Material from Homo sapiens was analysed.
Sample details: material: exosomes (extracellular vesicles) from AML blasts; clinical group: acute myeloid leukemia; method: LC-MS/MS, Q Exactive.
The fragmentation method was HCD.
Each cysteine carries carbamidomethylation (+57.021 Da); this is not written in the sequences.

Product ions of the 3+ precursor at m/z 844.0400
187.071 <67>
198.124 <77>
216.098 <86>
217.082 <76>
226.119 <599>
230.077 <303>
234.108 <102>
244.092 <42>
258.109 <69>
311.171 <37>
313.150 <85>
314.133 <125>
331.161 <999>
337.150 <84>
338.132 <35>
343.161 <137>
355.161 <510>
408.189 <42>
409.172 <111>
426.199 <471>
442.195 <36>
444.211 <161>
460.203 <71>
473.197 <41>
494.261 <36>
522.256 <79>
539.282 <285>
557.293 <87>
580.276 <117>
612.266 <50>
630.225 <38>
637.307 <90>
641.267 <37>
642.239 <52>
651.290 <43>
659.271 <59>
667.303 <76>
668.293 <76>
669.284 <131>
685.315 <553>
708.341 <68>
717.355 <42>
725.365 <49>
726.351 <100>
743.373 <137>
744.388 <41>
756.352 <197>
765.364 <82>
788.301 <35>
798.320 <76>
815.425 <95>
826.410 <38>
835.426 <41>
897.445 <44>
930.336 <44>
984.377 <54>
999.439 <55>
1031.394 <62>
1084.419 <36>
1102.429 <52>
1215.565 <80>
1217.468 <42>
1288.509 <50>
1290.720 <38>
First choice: DNLTLWTADNAGEEGGEAPQEPQS as its M+1 isotope
Est. probability: 90%
Molecular formula: C105H157N29O44 | Monoisotopic mass: 2528.0939 Da | Matched intensity: 78% | Bonds covered: 12 of 23 | Protein match: 14-3-3 protein sigma (SFN, P31947) | Taxon: Homo sapiens | Observed mass: 2529.098 Da (M+1 peak)
Assignments:
187.071 → internal AD
198.124 → internal PQ-CO
216.098 → y(2)-H2O
217.082 → y(2)-NH3
226.119 → internal PQ
230.077 → b(2)
234.108 → y(2)
244.092 → internal EGG
258.109 → internal QE
313.150 → y(3)-H2O
314.133 → y(3)-NH3
331.161 → y(3)
337.150 → internal PQE-H2O
343.161 → b(3)
355.161 → internal PQE
426.199 → b(4)-H2O
442.195 → y(4)-H2O
444.211 → b(4)
460.203 → y(4)
539.282 → b(5)-H2O
557.293 → b(5)
580.276 → internal PQEPQ
667.303 → y(6)-H2O
668.293 → y(6)-NH3
685.315 → y(6)
725.365 → b(6)-H2O
726.351 → b(6)-NH3
743.373 → b(6)
756.352 → y(7)
826.410 → b(7)-H2O
897.445 → b(8)-H2O
999.439 → y(10)
1215.565 → b(11)